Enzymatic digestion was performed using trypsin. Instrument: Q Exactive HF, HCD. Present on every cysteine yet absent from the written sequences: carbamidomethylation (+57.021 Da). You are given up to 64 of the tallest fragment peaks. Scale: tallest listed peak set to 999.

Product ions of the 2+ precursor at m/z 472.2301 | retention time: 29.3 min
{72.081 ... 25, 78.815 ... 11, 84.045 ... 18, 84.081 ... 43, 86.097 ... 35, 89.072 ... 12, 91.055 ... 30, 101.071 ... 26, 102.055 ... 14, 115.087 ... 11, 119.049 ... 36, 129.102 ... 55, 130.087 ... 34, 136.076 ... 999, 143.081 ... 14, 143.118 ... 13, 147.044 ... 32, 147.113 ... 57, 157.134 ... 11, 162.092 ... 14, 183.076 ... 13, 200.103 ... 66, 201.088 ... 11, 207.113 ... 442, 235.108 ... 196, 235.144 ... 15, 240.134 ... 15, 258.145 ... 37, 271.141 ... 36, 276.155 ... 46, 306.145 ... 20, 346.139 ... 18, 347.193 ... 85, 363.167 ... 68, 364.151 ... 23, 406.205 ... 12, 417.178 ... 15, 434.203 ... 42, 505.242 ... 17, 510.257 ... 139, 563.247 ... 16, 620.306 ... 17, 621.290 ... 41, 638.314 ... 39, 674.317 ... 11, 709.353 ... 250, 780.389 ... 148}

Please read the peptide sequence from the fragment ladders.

The precursor m/z of 472.2301 at charge 2+ translates to a neutral mass of 942.446 Da.

y ions read from the C-terminal end; the starting point is water plus a proton (19.018):
y1 147.113: +128.095 = K
y2 276.155: +129.042 = E
y3 347.193: +71.038 = A
y4 510.257: +163.064 = Y
y5 638.314: +128.057 = Q
y6 709.353: +71.039 = A
y7 780.389: +71.036 = A
From the last y ion to the whole peptide (MH+): 163.06 = Y

Series: b; read from: N-terminus; start: a proton (1.007):
b2 235.108: +234.101 = possibly A + Y, or F + S, or H + P (order not shown)
b3 306.145: +71.037 = A
b4 434.203: +128.058 = Q

YAAQYAEK, calculated mass 942.445 Da, is the peptide that was matched.

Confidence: near certain, 99%
Peak labels: y1 = 147.11, y2 = 276.16, y3 = 347.19, y4 = 510.26, y5 = 638.31, y6 = 709.35, y7 = 780.39, b2 = 235.11, b3 = 306.15, b4 = 434.20, y1-H2O = 129.10, y1-NH3 = 130.09, y2-H2O = 258.15, y5-H2O = 620.31, y5-NH3 = 621.29, b4-NH3 = 417.18, a2 = 207.11, int. AA-CO = 115.09, int. AA = 143.08, int. AE-H2O = 183.08, int. AQ = 200.10, int. AE = 201.09, int. AAQ = 271.14, int. YAE-H2O = 346.14, int. AQY = 363.17, int. YAE = 364.15, imm E-H2O = 84.05, imm K-NH3 = 84.08, imm Q = 101.07, imm E = 102.06, imm Y = 136.08